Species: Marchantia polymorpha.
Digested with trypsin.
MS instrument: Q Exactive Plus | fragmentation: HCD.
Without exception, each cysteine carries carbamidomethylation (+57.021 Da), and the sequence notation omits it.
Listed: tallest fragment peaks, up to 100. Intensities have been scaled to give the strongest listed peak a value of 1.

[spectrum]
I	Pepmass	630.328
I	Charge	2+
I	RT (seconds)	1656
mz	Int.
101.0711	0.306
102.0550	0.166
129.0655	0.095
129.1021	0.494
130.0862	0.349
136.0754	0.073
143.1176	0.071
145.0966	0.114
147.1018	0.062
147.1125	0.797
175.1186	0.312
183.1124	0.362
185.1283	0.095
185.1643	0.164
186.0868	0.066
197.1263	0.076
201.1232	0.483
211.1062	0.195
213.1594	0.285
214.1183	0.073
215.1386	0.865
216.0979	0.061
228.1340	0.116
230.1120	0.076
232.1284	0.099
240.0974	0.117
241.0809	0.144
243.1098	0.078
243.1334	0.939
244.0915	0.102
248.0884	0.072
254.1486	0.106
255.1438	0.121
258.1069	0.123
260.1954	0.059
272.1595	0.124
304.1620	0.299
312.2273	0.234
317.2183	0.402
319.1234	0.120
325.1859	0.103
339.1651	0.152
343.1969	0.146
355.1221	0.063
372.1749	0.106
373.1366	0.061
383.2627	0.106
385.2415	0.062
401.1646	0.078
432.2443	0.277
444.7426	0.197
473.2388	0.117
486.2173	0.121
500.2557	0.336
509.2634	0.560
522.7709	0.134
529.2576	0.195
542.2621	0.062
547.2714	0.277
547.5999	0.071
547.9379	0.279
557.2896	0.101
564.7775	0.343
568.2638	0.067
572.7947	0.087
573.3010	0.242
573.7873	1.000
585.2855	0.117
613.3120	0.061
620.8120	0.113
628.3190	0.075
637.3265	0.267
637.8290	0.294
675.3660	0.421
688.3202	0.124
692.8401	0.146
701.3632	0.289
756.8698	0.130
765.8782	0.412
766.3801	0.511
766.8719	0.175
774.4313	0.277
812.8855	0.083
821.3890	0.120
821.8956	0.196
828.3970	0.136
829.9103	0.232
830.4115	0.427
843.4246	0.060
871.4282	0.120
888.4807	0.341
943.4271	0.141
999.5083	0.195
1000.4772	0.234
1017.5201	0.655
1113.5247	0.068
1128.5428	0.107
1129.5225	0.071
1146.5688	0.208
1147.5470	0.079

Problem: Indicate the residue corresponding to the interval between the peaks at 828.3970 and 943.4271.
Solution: A difference of 115.0301 is observed; it matches aspartate (D), residue mass 115.0269.

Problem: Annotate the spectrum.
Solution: 147.11: y1+ +K; 260.20: y2+ +I; 317.22: y3+ +G; 432.24: y4+ +D; 547.27: y5+ +D; 675.37: y6+ +K; 774.43: y7+ +V; 888.48: y8+ +N; 444.74: y8++; 1017.52: y9+ +E; 509.26: y9++; 1146.57: y10+ +E; 573.79: y10++; 243.13: b2+ +IE; 372.17: b3+ +E; 486.22: b4+ +N; 585.29: b5+ +V; 828.40: b7+ +KD; 943.43: b8+ +D; 1113.52: b10+ +GI; 129.10: y1-H2O+; 130.09: y1-NH3+; 529.26: y5-H2O+; 999.51: y9-H2O+; 500.26: y9-H2O++; 1128.54: y10-H2O+; 1129.52: y10-NH3+; 564.78: y10-H2O++; 568.26: b5-NH3+; 215.14: a2+; 557.29: a5+; 214.12: internal NV; 216.10: internal EN-CO; 244.09: internal EN; 343.20: internal VKD; 355.12: internal EEN-H2O; 373.14: internal EEN; 401.16: internal DDGI; 102.06: imm. E

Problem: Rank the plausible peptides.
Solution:
- IEENVKDDGIK (prob. 0.99)

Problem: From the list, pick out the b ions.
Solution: b2, b3, b4, b5, b7, b8 and b10.

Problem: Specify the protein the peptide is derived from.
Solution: TOG domain-containing protein (Mp_5g17750, A0AAF6BJG2), residues 130 to 140 (shared; other genes: 1).

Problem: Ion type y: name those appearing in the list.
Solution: y1, y2, y3, y4, y5, y6, y7, y8, y9 and y10.